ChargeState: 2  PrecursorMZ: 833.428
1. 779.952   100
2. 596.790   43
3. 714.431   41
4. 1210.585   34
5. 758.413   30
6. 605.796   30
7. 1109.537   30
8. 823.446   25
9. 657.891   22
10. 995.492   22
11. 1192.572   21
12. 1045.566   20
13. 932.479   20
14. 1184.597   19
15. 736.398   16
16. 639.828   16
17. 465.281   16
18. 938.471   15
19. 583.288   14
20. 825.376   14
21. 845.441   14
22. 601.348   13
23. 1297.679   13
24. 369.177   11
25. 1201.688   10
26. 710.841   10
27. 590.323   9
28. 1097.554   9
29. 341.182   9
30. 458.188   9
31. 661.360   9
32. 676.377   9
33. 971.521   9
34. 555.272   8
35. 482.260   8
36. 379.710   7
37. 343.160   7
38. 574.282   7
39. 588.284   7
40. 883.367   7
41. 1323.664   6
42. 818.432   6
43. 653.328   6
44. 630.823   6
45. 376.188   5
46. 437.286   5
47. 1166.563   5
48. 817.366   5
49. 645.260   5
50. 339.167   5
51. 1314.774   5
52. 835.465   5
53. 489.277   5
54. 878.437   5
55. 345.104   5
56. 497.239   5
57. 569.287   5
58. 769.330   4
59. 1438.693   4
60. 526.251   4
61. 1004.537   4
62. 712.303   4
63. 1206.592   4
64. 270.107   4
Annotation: 270.107 b3+; 341.182 a4+; 369.177 b4+; 482.260 b5+; 569.287 b6+; 736.398 y6+; 818.432 y7-NH3+; 835.465 y7+; 932.479 y8-H2O+; 1097.554 y9+; 1184.597 y10+; 1297.679 y11+
Top candidate: PDGVLSFDVPTSLYR
Match confidence: 0.90
Modifications: none
Formula: C76H116N18O24
Intensity explained: 15%
Neutral mass: 1664.841 Da
Residues the ladder does not order: P1-G3, F7-D8, P10-R15

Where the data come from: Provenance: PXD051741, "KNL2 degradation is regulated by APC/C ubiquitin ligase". The sample was taken from Arabidopsis thaliana. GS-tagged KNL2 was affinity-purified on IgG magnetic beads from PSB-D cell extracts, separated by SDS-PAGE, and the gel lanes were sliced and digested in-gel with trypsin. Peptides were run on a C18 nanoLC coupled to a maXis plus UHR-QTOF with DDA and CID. Digestion of the proteins employed trypsin. Acquired on maXis.